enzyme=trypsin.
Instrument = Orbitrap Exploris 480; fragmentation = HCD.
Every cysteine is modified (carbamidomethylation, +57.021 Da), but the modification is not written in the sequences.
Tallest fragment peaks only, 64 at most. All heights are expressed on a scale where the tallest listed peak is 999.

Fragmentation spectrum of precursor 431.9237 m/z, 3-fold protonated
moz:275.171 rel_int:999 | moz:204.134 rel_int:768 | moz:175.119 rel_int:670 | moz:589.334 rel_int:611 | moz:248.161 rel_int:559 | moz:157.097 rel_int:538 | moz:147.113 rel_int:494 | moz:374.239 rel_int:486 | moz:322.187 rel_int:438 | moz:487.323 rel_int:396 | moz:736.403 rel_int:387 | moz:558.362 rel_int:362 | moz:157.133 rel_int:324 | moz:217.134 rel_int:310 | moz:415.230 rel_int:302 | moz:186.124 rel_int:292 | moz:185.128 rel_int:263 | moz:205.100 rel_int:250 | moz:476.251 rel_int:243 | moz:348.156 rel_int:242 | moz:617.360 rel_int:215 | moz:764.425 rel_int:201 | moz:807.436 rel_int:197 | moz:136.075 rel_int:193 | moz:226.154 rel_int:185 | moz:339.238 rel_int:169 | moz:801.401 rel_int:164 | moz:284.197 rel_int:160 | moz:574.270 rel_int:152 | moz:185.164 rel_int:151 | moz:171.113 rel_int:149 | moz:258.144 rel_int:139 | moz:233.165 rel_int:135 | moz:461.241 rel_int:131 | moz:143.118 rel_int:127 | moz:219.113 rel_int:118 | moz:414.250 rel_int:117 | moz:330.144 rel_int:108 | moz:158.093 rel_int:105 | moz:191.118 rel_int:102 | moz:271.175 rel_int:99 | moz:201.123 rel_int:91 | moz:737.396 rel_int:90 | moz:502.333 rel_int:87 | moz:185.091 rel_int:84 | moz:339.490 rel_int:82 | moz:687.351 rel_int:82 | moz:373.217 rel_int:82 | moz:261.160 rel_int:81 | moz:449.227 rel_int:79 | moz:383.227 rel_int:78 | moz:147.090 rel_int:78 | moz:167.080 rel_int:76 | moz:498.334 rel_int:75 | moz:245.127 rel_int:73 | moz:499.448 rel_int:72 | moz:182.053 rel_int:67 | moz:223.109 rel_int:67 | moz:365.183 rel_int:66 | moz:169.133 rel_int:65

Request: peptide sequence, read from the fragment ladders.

Precursor: m/z 431.9237; charge: 3+; neutral mass: 1292.749 Da.

y series, reading in from the C-terminus, initial value water plus a proton (19.018):
y1 147.113: +128.095 = K
y2 204.134: +57.021 = G
y3 275.171: +71.037 = A
y4 374.239: +99.068 = V
y5 487.323: +113.084 = L/I
y6 558.362: +71.039 = A
MH+ minus the last y ion: 735.39 = a gap of unknown composition

b ladder, starting at 1.007 for a proton, read from the N-terminus:
b2 226.154: +225.147 = a gap that could be K + P
b4 476.251: +250.097 = a gap that could be S + Y
b5 589.334: +113.083 = L/I
b6 736.403: +147.069 = F
b7 807.436: +71.033 = A

What the steps support is [225.147][250.097]LFALVAGK; they leave the rest open. Any L could be I.

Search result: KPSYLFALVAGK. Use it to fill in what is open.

Gap 225.147 -> KP (225.148)
Gap 250.097 -> SY (250.095)
Total: 1292.749 Da calculated, 1292.749 Da from the precursor.

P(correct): 0.99
Fragment matches: y3 275.17 | y2 204.13 | b5 589.33 | b3++ 157.10 | y1 147.11 | y4 374.24 | y5 487.32 | b6 736.40 | y6 558.36 | internal-AL-CO 157.13 | y2-H2O 186.12 | internal-AL 185.13 | b4 476.25 | internal-PSY 348.16 | b7 807.44 | imm Y 136.08 | b2 226.15 | internal-ALV 284.20 | internal-VA 171.11 | y3-NH3 258.14 | internal-LF-CO 233.17 | internal-PSYL 461.24 | internal-VA-CO 143.12 | internal-FA 219.11 | internal-PSY-H2O 330.14 | internal-FA-CO 191.12 | internal-PS 185.09 | internal-LF 261.16 | internal-PS-H2O 167.08